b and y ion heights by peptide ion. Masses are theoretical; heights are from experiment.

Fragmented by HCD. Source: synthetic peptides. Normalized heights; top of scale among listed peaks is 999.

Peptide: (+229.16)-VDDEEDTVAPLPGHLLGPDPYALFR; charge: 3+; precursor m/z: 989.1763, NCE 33
175.12 70 y1
322.19 30 y2
329.24 30 b1
435.27 20 y3
444.27 70 b2
506.31 20 y4
559.29 130 b3
688.34 70 b4
699.88 90 y12++
766.42 999 y6
776.92 460 y14++
817.38 80 b5
833.46 20 y15++
852.92 320 b14++
881.45 20 y7
881.99 160 y16++
909.46 230 b15++
917.50 70 y17++
932.40 230 b6
966.00 140 b16++
978.50 170 y8
994.51 70 b17++
1017.56 20 y19++
1033.45 220 b7
1035.53 410 y9
1100.55 120 b19++
1132.52 220 b8
1148.61 320 y10
1203.56 440 b9
1261.69 120 y11
1300.61 30 b10
1398.75 20 y12
1413.69 180 b11
1455.77 30 y13
1552.83 130 y14
1567.77 20 b13
1762.96 30 y16

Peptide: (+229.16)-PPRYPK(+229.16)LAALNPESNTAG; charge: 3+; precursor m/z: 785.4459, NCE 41
147.08 60 y2
248.12 30 y3
290.69 30 b3++
327.22 10 b1
580.38 30 b3
599.38 70 b6++
655.92 170 b7++
691.44 400 b8++
726.96 539 b9++
743.44 20 b4
783.50 290 b10++
840.52 999 b11++
889.05 30 b12++
953.57 60 b13++
1381.87 20 b8
1680.04 20 b11

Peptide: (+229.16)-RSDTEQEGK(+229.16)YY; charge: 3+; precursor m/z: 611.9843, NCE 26
182.08 60 y1
294.67 999 b3++
345.14 80 y2
409.71 400 b5++
473.74 250 b6++
538.26 430 b7++
702.40 100 y3
745.40 140 b9++
759.42 539 y4
818.42 120 b5
888.47 280 y5
946.48 50 b6
1016.53 180 y6
1246.62 290 y8

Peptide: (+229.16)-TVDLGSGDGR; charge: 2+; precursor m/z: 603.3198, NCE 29
175.12 40 y1
232.14 999 y2
331.22 90 b1
430.29 60 b2
545.31 559 b3
548.24 30 y6
658.40 70 b4
661.33 559 y7
715.42 50 b5
776.35 60 y8
802.45 50 b6
859.47 30 b7
875.42 70 y9
974.50 829 b8
1031.52 50 b9